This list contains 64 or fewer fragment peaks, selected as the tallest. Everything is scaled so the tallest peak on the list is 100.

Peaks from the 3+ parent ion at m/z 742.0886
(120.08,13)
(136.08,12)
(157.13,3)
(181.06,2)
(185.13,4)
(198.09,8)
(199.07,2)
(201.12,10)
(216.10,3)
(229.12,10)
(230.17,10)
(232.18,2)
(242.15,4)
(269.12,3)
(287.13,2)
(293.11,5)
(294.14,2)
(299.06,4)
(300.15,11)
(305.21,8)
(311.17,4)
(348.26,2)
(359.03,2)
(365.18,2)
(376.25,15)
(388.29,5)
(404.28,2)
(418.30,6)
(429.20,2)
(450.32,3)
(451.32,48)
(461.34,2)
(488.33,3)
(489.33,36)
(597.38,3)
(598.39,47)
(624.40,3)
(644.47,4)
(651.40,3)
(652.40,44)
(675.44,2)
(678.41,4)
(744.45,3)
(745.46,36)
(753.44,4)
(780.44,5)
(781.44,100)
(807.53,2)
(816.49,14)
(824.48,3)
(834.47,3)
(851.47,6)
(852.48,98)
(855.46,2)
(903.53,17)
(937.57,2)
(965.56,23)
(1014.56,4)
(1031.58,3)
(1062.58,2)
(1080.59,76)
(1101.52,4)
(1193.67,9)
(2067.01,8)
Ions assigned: 120.08 is F immonium, 136.08 is Y immonium, 157.13 is internal AL-CO, 185.13 is internal AL, 198.09 is internal QS-H2O, 201.12 is internal LD-CO, 216.10 is internal QS, 229.12 is internal LD, 242.15 is internal LQ, 269.12 is internal QSA-H2O, 287.13 is internal QSA, 293.11 is internal YE, 300.15 is internal ALD, 305.21 is intact tag, 348.26 is a1, 376.25 is b1, 429.20 is internal EALD, 451.32 is y1, 461.34 is a2, 489.33 is b2, 598.39 is y2, 624.40 is a3, 652.40 is b3, 745.46 is y3, 753.44 is a4, 781.44 is b4, 816.49 is y4, 824.48 is a5, 834.47 is b5-H2O, 852.48 is b5, 903.53 is y5, 937.57 is a6, 965.56 is b6, 1014.56 is y6-NH3, 1031.58 is y6, 1062.58 is b7-H2O, 1080.59 is b7, 1193.67 is b8
Best candidate: [TMTpro]-ALYEALDLQSAFFK[TMTpro]
Probability: 0.99
Runners-up: none close
Chemical formula: C93[13C]14H164N18[15N]4O28; Error: +0.1 ppm; Intensity explained: 88%; Bond coverage: 13 of 13; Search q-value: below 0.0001; Species: Mus musculus; Order not fixed by the main ion series: none

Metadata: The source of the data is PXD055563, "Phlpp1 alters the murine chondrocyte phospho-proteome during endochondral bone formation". The sample was taken from Mus musculus. Sample details: material: chondrocytes; extract: total protein (unenriched); fraction: 05. The proteins were cleaved with trypsin. Instrument | Orbitrap Fusion Lumos.